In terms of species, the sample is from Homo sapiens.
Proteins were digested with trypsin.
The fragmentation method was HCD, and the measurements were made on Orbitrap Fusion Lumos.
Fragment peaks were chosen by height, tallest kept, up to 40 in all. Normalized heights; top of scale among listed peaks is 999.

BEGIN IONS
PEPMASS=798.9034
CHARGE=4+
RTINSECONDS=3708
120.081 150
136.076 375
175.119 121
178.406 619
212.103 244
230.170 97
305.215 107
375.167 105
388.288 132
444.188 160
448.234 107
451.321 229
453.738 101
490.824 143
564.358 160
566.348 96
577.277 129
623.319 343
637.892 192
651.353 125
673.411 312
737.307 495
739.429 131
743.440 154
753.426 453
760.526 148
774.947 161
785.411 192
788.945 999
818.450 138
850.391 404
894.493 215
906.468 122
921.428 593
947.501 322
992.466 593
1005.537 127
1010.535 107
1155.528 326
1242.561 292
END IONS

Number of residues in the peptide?
It has 21 residues.

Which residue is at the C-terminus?
R, that is, arginine.

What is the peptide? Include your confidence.
DK[TMTpro]K[TMTpro]FFAC[Carbamidomethyl]APNYSYAALC[Carbamidomethyl]EC[Carbamidomethyl]LR, confident

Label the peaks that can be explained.
Imm-F at 120.081, Imm-Y at 136.076, y1+ at 175.119, internal PN at 212.103, tag ion at 305.215, internal PNY at 375.167, y3+ at 448.234, b3++ at 490.824, b4++ at 564.358, y4+ at 577.277, b5++ at 637.892, b6++ at 673.411, y5+ at 737.307, b7++ at 753.426, b8++ at 788.945, y6+ at 850.391, b10++ at 894.493, y7+ at 921.428, y8+ at 992.466, b12-H2O++ at 1010.535, y9+ at 1155.528, y10+ at 1242.561

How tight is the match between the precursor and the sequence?
The computed m/z is 798.9036; the error is therefore -0.2 ppm.

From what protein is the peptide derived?
NudC domain-containing protein 1 (NUDCD1, Q96RS6), residues 495 to 515.

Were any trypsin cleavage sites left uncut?
Cleavage did not occur after K2 and K3; the total is 2.